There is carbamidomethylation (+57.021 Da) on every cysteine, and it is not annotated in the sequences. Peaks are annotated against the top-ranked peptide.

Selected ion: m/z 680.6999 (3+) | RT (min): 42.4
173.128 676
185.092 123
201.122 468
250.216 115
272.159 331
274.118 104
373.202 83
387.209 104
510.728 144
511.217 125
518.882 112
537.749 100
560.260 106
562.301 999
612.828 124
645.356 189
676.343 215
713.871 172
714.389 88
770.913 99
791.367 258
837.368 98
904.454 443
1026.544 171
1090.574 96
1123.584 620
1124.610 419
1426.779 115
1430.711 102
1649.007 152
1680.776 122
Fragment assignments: y9 (1026.544) | y10 (1123.584) | y10 2+ (562.301) | y11 2+ (612.828) | y13 2+ (713.871) | b2 (201.122) | b3 (272.159) | a2 (173.128)
Candidate sequences:
- SLAASALTTTPPFHSVGVQR (fairly high)
Modifications: none
Formula: C90H146N26O28
Theoretical neutral mass: 2039.0800 Da
Error: -1.0 ppm
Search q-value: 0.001
Taxon: Caenorhabditis elegans
Order taken from the database: S1-L2, A4-L7, P12-R20

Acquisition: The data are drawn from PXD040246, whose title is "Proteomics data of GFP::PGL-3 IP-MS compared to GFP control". The sample derives from Caenorhabditis elegans. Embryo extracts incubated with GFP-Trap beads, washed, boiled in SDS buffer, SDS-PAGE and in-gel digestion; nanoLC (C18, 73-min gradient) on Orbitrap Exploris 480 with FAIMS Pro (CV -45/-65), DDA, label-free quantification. Sample conditions: material: embryos; treatment: heat stress (26 °C); extract: GFP-Trap immunoprecipitation. The protease here was trypsin. Instrument used: Orbitrap Exploris 480. Fragmentation used: HCD.